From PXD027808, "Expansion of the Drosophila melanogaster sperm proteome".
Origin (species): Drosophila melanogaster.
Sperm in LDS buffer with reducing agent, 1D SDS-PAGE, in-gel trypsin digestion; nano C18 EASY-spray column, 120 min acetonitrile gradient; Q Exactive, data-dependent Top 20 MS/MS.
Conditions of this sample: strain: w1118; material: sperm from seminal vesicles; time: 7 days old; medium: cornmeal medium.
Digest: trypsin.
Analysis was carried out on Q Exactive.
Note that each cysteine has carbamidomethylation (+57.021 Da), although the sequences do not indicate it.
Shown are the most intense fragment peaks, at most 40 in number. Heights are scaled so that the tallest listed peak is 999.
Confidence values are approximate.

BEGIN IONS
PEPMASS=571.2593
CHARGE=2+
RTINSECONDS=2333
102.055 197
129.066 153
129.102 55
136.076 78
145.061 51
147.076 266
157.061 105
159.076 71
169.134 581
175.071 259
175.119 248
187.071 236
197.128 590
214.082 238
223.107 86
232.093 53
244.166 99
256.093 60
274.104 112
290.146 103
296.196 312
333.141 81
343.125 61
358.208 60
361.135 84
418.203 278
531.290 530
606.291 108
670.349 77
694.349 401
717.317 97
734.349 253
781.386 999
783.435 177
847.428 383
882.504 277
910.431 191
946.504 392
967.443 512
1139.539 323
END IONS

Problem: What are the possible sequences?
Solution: SSGESYLQDR
Estimated confidence: confident

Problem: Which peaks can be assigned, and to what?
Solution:
781.386 y6
531.290 y4
967.443 y8
694.349 y5
418.203 y3
147.076 a2
175.071 b2
175.119 y1
214.082 b3-18
187.071 internal-GE
102.055 Imm-E
910.431 y7
274.104 internal-SGE
157.061 b2-18
290.146 y2
361.135 b4
333.141 a4
136.076 Imm-Y
159.076 internal-GE-28
343.125 b4-18
256.093 internal-SGE-18
232.093 b3
145.061 internal-SG

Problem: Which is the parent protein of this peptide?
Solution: Dynein-1, subspecies f (Dhc98D, Q9VAV5), residues 1301 to 1310.